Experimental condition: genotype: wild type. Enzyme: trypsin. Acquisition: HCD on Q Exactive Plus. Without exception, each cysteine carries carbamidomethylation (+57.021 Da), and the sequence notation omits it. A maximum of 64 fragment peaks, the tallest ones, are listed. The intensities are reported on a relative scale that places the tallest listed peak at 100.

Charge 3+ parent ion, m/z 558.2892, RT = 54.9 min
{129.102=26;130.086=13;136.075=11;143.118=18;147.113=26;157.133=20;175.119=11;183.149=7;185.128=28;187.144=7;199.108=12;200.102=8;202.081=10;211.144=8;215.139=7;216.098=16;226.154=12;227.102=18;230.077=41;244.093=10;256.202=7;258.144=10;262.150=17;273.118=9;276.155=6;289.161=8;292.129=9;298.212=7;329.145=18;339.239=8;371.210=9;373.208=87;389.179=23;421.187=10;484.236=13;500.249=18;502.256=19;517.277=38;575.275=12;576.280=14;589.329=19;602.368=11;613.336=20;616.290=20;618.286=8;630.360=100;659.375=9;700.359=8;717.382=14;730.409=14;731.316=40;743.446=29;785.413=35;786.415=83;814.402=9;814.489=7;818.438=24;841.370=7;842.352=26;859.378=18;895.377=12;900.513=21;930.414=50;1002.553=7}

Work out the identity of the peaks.
630.360 is b5; 373.208 is y3; 930.414 is y8; 230.077 is internal DN; 731.316 is y6; 517.277 is b4; 743.446 is b6; 185.128 is internal IA; 129.102 is y1-H2O; 147.113 is y1; 842.352 is y7-NH3; 389.179 is internal PYQ; 616.290 is y5; 157.133 is internal IA-CO; 613.336 is b5-NH3; 859.378 is y7; 227.102 is internal EP; 500.249 is b4-NH3; 216.098 is internal QD-CO; 484.236 is y4-H2O; 130.086 is y1-NH3; 226.154 is b2; 199.108 is internal EP-CO; 136.075 is immonium Y; 602.368 is a5; 244.093 is internal QD; 202.081 is internal DN-CO; 421.187 is y7-H2O++; 258.144 is y2-H2O; 371.210 is b3-H2O; 292.129 is internal YQ; 200.102 is internal AQ; 298.212 is internal LIA; 841.370 is y7-H2O; 276.155 is y2

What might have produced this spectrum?
KPYQLIAQDNEPEK [0.99]

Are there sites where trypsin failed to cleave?
No.

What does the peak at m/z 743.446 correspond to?
The ion at m/z 743.446 is b6, corresponding to the first 6 residues (KPYQLI), charge 1+.

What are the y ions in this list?
y1, y2, y3, y5, y6, y7 and y8.

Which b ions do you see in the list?
b2, b4, b5 and b6.